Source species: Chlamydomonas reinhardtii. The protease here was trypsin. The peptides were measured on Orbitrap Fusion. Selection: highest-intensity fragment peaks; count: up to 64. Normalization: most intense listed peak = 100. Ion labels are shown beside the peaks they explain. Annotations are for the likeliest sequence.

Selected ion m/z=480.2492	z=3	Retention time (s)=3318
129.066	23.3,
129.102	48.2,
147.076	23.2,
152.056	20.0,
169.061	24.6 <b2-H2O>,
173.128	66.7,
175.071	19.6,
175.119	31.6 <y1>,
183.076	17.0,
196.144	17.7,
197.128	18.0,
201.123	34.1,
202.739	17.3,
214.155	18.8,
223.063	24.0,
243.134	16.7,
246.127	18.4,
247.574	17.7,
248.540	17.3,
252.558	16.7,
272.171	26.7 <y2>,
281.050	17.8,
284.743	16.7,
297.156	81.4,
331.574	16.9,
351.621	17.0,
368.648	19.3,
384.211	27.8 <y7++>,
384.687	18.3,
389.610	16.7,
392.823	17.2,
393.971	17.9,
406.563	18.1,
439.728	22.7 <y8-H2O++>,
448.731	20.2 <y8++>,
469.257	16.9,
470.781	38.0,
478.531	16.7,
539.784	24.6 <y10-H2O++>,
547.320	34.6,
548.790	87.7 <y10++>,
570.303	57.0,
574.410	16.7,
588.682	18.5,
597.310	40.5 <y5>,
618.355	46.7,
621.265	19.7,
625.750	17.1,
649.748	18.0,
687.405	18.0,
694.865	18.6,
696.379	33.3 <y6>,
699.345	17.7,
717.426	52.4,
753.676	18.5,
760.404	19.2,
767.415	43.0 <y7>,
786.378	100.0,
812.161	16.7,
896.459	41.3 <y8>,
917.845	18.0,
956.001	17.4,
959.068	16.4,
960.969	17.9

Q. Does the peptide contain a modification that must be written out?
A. No, none to report.

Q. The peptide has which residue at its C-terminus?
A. R = arginine.

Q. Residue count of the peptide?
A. 14 residues long.

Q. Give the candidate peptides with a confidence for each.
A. EGGVSLEAVSHTPR
Probability: 99%

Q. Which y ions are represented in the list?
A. y1, y2, y5, y6, y7, y8 and y10.